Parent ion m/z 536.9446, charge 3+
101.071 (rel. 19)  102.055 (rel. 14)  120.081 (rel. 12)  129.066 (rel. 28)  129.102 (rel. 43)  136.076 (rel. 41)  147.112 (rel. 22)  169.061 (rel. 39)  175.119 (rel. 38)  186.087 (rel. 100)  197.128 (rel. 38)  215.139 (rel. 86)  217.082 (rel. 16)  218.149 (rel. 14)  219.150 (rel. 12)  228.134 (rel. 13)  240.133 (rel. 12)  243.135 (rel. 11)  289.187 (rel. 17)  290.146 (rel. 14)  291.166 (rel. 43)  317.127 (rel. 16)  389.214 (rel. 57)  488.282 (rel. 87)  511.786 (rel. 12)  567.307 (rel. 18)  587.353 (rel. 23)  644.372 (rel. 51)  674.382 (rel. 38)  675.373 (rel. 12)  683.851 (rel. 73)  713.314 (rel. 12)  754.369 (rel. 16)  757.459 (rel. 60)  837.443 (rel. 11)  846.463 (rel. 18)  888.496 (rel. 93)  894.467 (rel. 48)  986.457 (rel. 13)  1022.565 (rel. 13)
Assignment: EISEQKGYSVVVDR
Match probability: 0.99
Not ruled out: none
PTMs: none | Molecular formula: C69H113N19O25 | Calculated mass: 1607.8155 Da | Intensity explained: 49% | Bond coverage: 10 of 13 | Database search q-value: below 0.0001 | Order taken from the database: E1-I2, S3-Q5
Interpreted peaks: 101.071 [imm. Q] | 102.055 [a_1+] | 136.076 [imm. Y] | 175.119 [y_1+] | 215.139 [a_2+] | 217.082 [int(SE)] | 243.135 [b_2+] | 290.146 [y_2+] | 389.214 [y_3+] | 488.282 [y_4+] | 511.786 [y_9++] | 567.307 [y_10-NH3++] | 587.353 [y_5+] | 674.382 [y_6+] | 683.851 [y_12++] | 754.369 [b_7-H2O+] | 837.443 [y_7+] | 894.467 [y_8+] | 1022.565 [y_9+]
Another precursor seems to contribute: GQMLNQIAAK (2+, m/z 537.29): 147.112 [y_1+] | 186.087 [b_2+] | 218.149 [y_2+] | 289.187 [y_3+] | 317.127 [b_3+] | 644.372 [y_6+] | 757.459 [y_7+] | 888.496 [y_8+]

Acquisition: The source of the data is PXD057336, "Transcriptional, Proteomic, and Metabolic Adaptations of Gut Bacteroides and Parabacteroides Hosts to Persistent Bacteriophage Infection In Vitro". Peptides were generated by digestion with trypsin. The measurements used Orbitrap Exploris 480 as the mass spectrometer and HCD for fragmentation.